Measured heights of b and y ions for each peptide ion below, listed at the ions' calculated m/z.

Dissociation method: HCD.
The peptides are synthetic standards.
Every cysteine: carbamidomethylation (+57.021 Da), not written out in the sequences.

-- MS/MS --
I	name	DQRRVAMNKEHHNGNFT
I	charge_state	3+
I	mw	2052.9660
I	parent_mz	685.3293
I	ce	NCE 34
120.066  28% <y_1>,
267.134  28% <y_2>,
550.293  32% <b_9(2+)>,
614.814  53% <b_10(2+)>,
683.344  100% <b_11(2+)>,
689.300  27% <y_6>,
751.873  88% <b_12(2+)>,
808.895  34% <b_13(2+)>,
826.359  26% <y_7>,
894.427  33% <b_15(2+)>

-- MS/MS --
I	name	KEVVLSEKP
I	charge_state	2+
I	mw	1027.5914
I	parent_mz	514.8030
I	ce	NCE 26
116.071  99% <y_1>,
244.166  15% <y_2>,
357.213  14% <b_3>,
456.282  31% <b_4>,
457.271  16% <b_8(2+)>,
569.366  27% <b_5>,
672.393  23% <y_6>,
771.461  17% <y_7>,
785.440  67% <b_7>,
900.504  40% <y_8>,
913.535  100% <b_8>

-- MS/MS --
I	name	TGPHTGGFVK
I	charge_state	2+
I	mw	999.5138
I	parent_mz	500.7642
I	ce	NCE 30
147.113  66% <y_1>,
159.076  10% <b_2>,
246.181  16% <y_2>,
373.203  26% <y_7(2+)>,
393.188  13% <b_4>,
421.730  100% <y_8(2+)>,
450.240  60% <y_9(2+)>,
494.236  15% <b_5>,
507.293  23% <y_5>,
608.340  39% <y_6>,
745.399  26% <y_7>,
755.347  58% <b_8>,
842.452  16% <y_8>,
854.416  42% <b_9>

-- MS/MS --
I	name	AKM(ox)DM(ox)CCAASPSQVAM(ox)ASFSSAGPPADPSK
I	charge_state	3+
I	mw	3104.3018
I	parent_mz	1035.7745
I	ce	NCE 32
147.113  6% <y_1>,
200.139  11% <b_2>,
234.145  12% <y_2>,
331.198  100% <y_3>,
446.225  26% <y_4>,
614.314  18% <y_6>,
711.367  99% <y_7>,
735.778  11% <b_13(2+)>,
768.389  80% <y_8>,
785.312  20% <b_14(2+)>,
820.830  14% <b_15(2+)>,
839.426  31% <y_9>,
926.458  32% <y_10>,
1000.336  10% <b_8>,
1013.490  61% <y_11>,
1071.373  32% <b_9>,
1158.405  59% <b_10>,
1247.590  46% <y_13>,
1318.627  30% <y_14>,
1465.663  17% <y_15>,
1536.700  18% <y_16>,
1569.616  10% <b_14>

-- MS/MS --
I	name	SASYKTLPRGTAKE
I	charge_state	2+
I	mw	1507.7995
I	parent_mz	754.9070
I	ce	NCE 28
159.076  9% <b_2>,
246.108  20% <b_3>,
276.155  10% <y_2>,
347.193  4% <y_3>,
409.172  9% <b_4>,
505.262  5% <y_5>,
537.267  10% <b_5>,
550.825  23% <y_10(2+)>,
617.333  4% <b_12(2+)>,
632.356  26% <y_11(2+)>,
638.314  18% <b_6>,
675.872  52% <y_12(2+)>,
681.380  100% <b_13(2+)>,
711.391  9% <y_13(2+)>,
751.398  21% <b_7>,
758.416  65% <y_7>,
871.500  32% <y_8>,
972.547  81% <y_9>,
1100.642  33% <y_10>,
1233.659  8% <b_12>,
1263.706  5% <y_11>,
1350.738  2% <y_12>

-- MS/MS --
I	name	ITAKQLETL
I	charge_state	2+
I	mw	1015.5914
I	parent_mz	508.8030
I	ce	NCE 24
132.102  32% <y_1>,
215.139  59% <b_2>,
233.150  100% <y_2>,
286.176  1% <b_3>,
328.211  1% <b_6(2+)>,
362.192  8% <y_3>,
392.732  16% <b_7(2+)>,
401.737  1% <y_7(2+)>,
414.271  3% <b_4>,
443.256  52% <b_8(2+)>,
452.261  6% <y_8(2+)>,
475.276  1% <y_4>,
542.330  7% <b_5>,
603.335  3% <y_5>,
655.414  21% <b_6>,
731.430  9% <y_6>,
784.456  100% <b_7>,
802.467  69% <y_7>,
885.504  42% <b_8>,
903.515  38% <y_8>

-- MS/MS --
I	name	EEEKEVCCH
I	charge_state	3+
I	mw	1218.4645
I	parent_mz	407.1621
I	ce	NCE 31
156.077  100% <y_1>,
238.573  9% <y_3(2+)>,
316.107  42% <y_2>,
416.676  12% <y_6(2+)>,
476.138  72% <y_3>,
575.206  20% <y_4>,
645.273  2% <b_5>,
704.249  17% <y_5>

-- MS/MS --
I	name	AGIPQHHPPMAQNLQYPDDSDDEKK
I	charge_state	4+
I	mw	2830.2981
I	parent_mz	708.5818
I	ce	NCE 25
129.066  2% <b_2>,
147.113  3% <y_1>,
242.150  7% <b_3>,
260.142  1% <y_4(2+)>,
275.208  3% <y_2>,
361.172  3% <y_6(2+)>,
404.250  3% <y_3>,
418.685  3% <y_7(2+)>,
422.545  3% <b_12(3+)>,
460.559  11% <b_13(3+)>,
498.254  12% <b_14(3+)>,
519.277  3% <y_4>,
524.725  67% <y_9(2+)>,
533.766  2% <b_10(2+)>,
540.940  5% <b_15(3+)>,
569.285  2% <b_11(2+)>,
595.295  7% <b_16(3+)>,
606.257  24% <y_10(2+)>,
633.314  17% <b_12(2+)>,
634.304  6% <y_5>,
670.286  2% <y_11(2+)>,
690.336  100% <b_13(2+)>,
697.649  5% <y_18(3+)>,
704.330  12% <b_19(3+)>,
721.336  3% <y_6>,
741.379  6% <b_7>,
746.878  42% <b_14(2+)>,
810.907  69% <b_15(2+)>,
836.363  6% <y_7>,
864.059  18% <y_22(3+)>,
892.438  27% <b_16(2+)>,
951.390  7% <y_8>,
998.478  2% <b_18(2+)>,
1048.443  57% <y_9>,
1211.506  13% <y_10>,
1214.535  2% <b_22(2+)>,
1339.565  3% <y_11>

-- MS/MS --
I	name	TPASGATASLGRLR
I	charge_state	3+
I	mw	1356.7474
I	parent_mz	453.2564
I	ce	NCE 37
175.119  22% <y_1>,
199.108  14% <b_2>,
270.145  4% <b_3>,
288.203  5% <y_2>,
307.708  2% <y_5(2+)>,
351.224  3% <y_6(2+)>,
386.743  6% <y_7(2+)>,
437.267  11% <y_8(2+)>,
472.785  10% <y_9(2+)>,
501.296  28% <y_10(2+)>,
544.812  93% <y_11(2+)>,
580.331  100% <y_12(2+)>,
614.410  3% <y_5>,
628.857  10% <y_13(2+)>,
701.442  8% <y_6>,
772.479  6% <y_7>,
873.526  5% <y_8>,
944.564  1% <y_9>,
1001.585  1% <y_10>,
1088.617  1% <y_11>

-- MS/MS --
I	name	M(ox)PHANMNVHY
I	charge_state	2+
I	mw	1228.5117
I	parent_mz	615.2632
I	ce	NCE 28
182.081  8% <y_1>,
245.095  8% <b_2>,
319.140  39% <y_2>,
382.154  5% <b_3>,
406.663  4% <b_7(2+)>,
493.219  100% <y_8(2+)>,
524.726  16% <b_9(2+)>,
541.745  7% <y_9(2+)>,
777.335  8% <y_6>,
812.318  10% <b_7>,
848.372  19% <y_7>,
911.386  31% <b_8>,
985.431  17% <y_8>